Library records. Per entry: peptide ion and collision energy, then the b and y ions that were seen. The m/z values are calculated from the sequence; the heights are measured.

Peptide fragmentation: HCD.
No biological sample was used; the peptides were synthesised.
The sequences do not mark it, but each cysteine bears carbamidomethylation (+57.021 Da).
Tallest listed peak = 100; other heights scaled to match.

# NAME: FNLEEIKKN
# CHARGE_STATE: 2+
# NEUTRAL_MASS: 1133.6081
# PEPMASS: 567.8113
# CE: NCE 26
133.061:19 [y1+], 261.156:22 [y2+]
262.119:100 [b2+], 375.203:21 [b3+]
380.714:2 [y6++], 389.251:17 [y3+]
437.256:26 [y7++], 494.277:37 [y8++]
501.785:12 [b8++], 502.335:13 [y4+]
504.245:8 [b4+], 631.377:33 [y5+]
633.288:9 [b5+], 746.372:7 [b6+]
760.420:54 [y6+], 873.504:63 [y7+]
987.547:9 [y8+], 1002.562:10 [b8+]

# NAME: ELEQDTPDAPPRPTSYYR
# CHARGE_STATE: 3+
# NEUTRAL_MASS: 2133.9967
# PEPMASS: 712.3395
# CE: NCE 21
243.134:9 [b2+], 372.177:4 [b3+]
500.235:1 [b4+], 520.270:1 [y8++]
568.796:33 [y9++], 604.315:17 [y10++]
615.262:3 [b5+], 661.828:3 [y11++]
710.354:100 [y12++], 716.310:4 [b6+]
760.878:27 [y13++], 818.392:39 [y14++]
882.421:27 [y15++], 928.389:1 [b8+]
946.942:20 [y16++]

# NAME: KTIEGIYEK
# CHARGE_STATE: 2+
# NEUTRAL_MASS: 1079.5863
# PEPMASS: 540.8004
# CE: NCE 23
147.113:14 [y1+], 230.150:11 [b2+]
276.155:6 [y2+], 343.234:5 [b3+]
439.219:8 [y3+], 472.277:9 [b4+]
609.324:16 [y5+], 642.382:9 [b6+]
738.367:15 [y6+], 805.445:9 [b7+]
851.451:37 [y7+], 934.488:26 [b8+]
952.499:100 [y8+]

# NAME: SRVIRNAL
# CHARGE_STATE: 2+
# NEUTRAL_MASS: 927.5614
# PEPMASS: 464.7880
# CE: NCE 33
132.102:30 [y1+], 203.139:16 [y2+]
244.140:22 [b2+], 306.701:38 [b5++]
317.182:2 [y3+], 343.209:12 [b3+]
363.722:38 [b6++], 399.241:23 [b7++]
421.272:12 [y7++], 456.293:61 [b4+]
473.283:28 [y4+], 586.367:48 [y5+]
612.394:3 [b5+], 685.436:100 [y6+]

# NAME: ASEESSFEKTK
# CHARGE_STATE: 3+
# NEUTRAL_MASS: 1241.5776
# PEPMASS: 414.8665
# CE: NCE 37
147.113:50 [y1+], 159.076:48 [b2+]
248.160:100 [y2+], 288.119:4 [b3+]
326.687:6 [y5++], 370.203:19 [y6++]
376.255:96 [y3+], 413.719:12 [y7++]
505.298:81 [y4+], 652.366:71 [y5+]
739.398:54 [y6+], 826.430:69 [y7+]
955.473:31 [y8+]

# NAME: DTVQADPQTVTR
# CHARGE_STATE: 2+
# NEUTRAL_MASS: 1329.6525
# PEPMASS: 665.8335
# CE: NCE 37
175.119:4 [y1+], 217.082:10 [b2+]
276.167:3 [y2+], 316.150:2 [b3+]
351.201:2 [y6++], 375.235:2 [y3+]
476.283:4 [y4+], 604.341:2 [y5+]
701.394:100 [y6+], 816.421:9 [y7+]
887.458:14 [y8+], 1015.517:10 [y9+]
1114.585:1 [y10+]

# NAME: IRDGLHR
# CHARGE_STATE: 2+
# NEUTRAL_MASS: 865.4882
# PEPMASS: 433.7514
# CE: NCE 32
175.119:100 [y1+], 270.192:9 [b2+]
346.696:8 [b6++], 377.209:7 [y6++]
385.219:15 [b3+], 482.283:29 [y4+]
555.325:21 [b5+], 597.310:40 [y5+]
692.384:42 [b6+]

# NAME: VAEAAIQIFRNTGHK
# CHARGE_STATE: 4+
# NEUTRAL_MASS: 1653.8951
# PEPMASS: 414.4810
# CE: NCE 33
147.113:66 [y1+], 171.113:65 [b2+]
284.172:27 [y2+], 287.156:13 [y7+++]
300.155:49 [b3+], 341.193:12 [y3+]
356.696:3 [y6++], 371.193:67 [b4+]
430.230:48 [y7++], 442.230:76 [b5+]
486.772:100 [y8++], 550.802:90 [y9++]
555.314:9 [b6+], 556.284:9 [y5+]
607.338:20 [b11++], 642.862:20 [y11++]
678.381:23 [y12++], 686.373:4 [b13++]
712.385:10 [y6+], 859.453:37 [y7+]
972.537:29 [y8+], 1100.596:5 [y9+]

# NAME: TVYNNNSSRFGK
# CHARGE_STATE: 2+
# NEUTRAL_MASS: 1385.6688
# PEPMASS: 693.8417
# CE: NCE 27
147.113:5 [y1+], 201.123:20 [b2+]
204.134:7 [y2+], 351.203:5 [y3+]
364.187:7 [b3+], 512.252:12 [y9++]
593.784:100 [y10++], 643.318:5 [y11++]
681.368:10 [y6+], 795.411:12 [y7+]
909.454:17 [y8+], 1023.497:22 [y9+]
1036.481:5 [b9+], 1183.549:5 [b10+]
1186.560:39 [y10+], 1240.571:2 [b11+]

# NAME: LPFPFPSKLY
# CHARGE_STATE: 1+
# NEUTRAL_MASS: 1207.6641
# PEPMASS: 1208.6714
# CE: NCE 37
211.144:100 [b2+], 358.213:52 [b3+]
423.260:36 [y3+], 455.265:55 [b4+]
510.292:14 [y4+], 602.334:12 [b5+]
607.345:87 [y5+], 754.413:17 [y6+]
851.466:24 [y7+], 914.513:7 [b8+]
998.535:6 [y8+], 1095.587:7 [y9+]

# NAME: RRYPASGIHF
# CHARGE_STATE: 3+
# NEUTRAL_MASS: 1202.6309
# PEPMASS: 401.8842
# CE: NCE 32
157.108:6 [b2++], 166.086:22 [y1+]
238.640:2 [b3++], 303.145:20 [y2+]
313.210:2 [b2+], 322.685:1 [b5++]
364.690:1 [y7++], 366.201:4 [b6++]
394.712:100 [b7++], 416.229:1 [y3+]
451.254:93 [b8++], 473.251:2 [y4+]
476.273:2 [b3+], 519.783:19 [b9++]
560.283:5 [y5+], 631.320:2 [y6+]
728.373:2 [y7+], 788.416:22 [b7+]
901.500:8 [b8+]

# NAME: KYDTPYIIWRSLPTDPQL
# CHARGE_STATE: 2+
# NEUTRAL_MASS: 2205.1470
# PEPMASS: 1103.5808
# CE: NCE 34
132.102:2 [y1+], 260.160:15 [y2+]
292.166:11 [b2+], 357.213:100 [y3+]
407.193:24 [b3+], 472.240:10 [y4+]
508.240:22 [b4+], 605.293:3 [b5+]
670.341:40 [y6+], 768.356:5 [b6+]
768.914:3 [b12++], 867.964:4 [b14++]
881.440:9 [b7+], 925.478:43 [b15++]
974.004:3 [b16++], 994.524:6 [b8+]
1026.558:7 [y9+], 1038.033:6 [b17++]
1212.637:12 [y10+], 1325.721:16 [y11+]
1438.805:5 [y12+], 1536.821:4 [b12+]
1698.921:4 [y14+]

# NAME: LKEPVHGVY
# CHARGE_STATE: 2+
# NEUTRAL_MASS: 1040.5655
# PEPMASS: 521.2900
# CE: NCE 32
182.081:62 [y1+], 242.186:60 [b2+]
281.150:6 [y2+], 352.708:11 [b6++]
371.229:54 [b3+], 381.219:56 [b7++]
430.753:13 [b8++], 464.748:56 [y8++]
475.230:97 [y4+], 567.350:5 [b5+]
574.298:15 [y5+], 671.351:100 [y6+]
704.409:15 [b6+], 761.430:14 [b7+]
800.394:83 [y7+], 860.499:11 [b8+]
928.489:23 [y8+]